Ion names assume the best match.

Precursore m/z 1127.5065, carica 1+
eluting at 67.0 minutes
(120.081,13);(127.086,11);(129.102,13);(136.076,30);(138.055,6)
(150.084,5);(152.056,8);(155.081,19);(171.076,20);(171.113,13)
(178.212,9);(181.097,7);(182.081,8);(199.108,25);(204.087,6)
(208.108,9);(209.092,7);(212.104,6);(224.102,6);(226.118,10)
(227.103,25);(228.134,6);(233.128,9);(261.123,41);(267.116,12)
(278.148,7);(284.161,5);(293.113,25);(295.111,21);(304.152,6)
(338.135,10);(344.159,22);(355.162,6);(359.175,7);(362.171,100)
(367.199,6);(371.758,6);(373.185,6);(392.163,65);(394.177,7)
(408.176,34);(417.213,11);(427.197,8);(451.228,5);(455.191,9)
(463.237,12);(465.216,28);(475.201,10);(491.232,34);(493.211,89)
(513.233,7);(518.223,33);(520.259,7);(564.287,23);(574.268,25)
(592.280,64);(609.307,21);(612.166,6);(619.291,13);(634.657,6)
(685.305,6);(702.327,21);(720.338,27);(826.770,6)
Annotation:
  362.171 b3
  493.211 b4
  392.163 internal PYM
  592.280 b5
  261.123 internal PY
  408.176 y3
  491.232 internal PYMV
  518.223 y4-H2O
  136.076 imm Y
  465.216 a4
  720.338 b6
  574.268 b5-H2O
  227.103 internal PE
  199.108 b2
  293.113 y2-H2O
  564.287 a5
  702.327 b6-H2O
  295.111 internal YM
  171.113 a2
  619.291 internal PYMVQ
  267.116 internal YM-CO
  226.118 internal QP
  475.201 b4-H2O
  233.128 internal PY-CO
  182.081 y1
  359.175 internal MVQ
  209.092 internal PE-H2O
  394.177 internal YMV
  228.134 internal VQ
  355.162 internal QPE
Sequence: TPYMVQPEY [99%]
Molecular formula: C52H74N10O16S
Precursor mass error: -1.1 ppm
Stretches of unproven order: T1-P2, P7-E8

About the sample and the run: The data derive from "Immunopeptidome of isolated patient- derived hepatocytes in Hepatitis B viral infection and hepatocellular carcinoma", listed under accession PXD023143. Taxon: Homo sapiens. Recorded for this sample: extract: HLA-I bound peptides (immunoprecipitation). There was no protease digestion in this experiment. Which instrument and fragmentation? Orbitrap Fusion Lumos and HCD.